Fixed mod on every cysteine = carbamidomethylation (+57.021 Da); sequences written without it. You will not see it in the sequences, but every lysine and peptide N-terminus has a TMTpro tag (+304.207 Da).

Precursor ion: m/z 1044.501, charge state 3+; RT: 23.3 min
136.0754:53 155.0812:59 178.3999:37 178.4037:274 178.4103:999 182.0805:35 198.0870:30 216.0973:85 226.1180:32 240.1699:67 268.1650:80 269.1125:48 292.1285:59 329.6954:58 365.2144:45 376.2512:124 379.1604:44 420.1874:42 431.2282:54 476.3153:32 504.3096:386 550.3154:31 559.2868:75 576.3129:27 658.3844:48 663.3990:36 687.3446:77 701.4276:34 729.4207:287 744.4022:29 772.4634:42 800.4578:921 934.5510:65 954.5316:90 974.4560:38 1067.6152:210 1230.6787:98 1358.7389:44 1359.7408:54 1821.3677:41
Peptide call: AQPGAAPGIYQQSAEASSSQGTAANSQSY - 90%
PTMs: only the fixed ones
Elemental formula: C125[13C]7H204N36[15N]2O50
Calculated mass: 3130.4764 Da
Share of listed intensity explained: 64%
Cleavages seen: 11 of 28
From protein: RNA-binding protein 10 (RBM10, P98175)
Taxon: Homo sapiens
Cleavage: one end was not made by the enzyme
Residues whose order the peaks leave open: P3-G4, P7-G8, Q12-Q27
Annotation: 800.46 b6 | 504.31 b2 | 729.42 b5 | 1067.62 b9 | 376.25 b1 | 1230.68 b10 | 954.53 b8 | 216.10 int QS | 268.17 int PGI | 687.34 int PGIYQQ | 559.29 int PGIYQ | 155.08 int PG | 292.13 int YQ | 431.23 int PGIY | 1359.74 b11 M+1 | 136.08 Y immonium | 269.11 y2 | 658.38 b4 | 1358.74 b11 | 379.16 y3-H2O | 420.19 int YQQ | 772.46 a6 | 182.08 y1 | 701.43 a5 | 226.12 int QP | 476.32 a2 | 198.09 int QS-H2O

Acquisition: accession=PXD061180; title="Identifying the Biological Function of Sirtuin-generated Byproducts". The sample analysed here came from Homo sapiens. Conditions of this sample: strain: HCT116; material: cell lysate; extract: soluble fraction after 48-58 °C heat gradient; multiplexed treatments: water control, O-acetyl-ADP-ribose, ADP-ribose, nicotinamide, NAD, AMP (1 mM each). Enzyme: trypsin. Instrument = Orbitrap Fusion Lumos; fragmentation = HCD.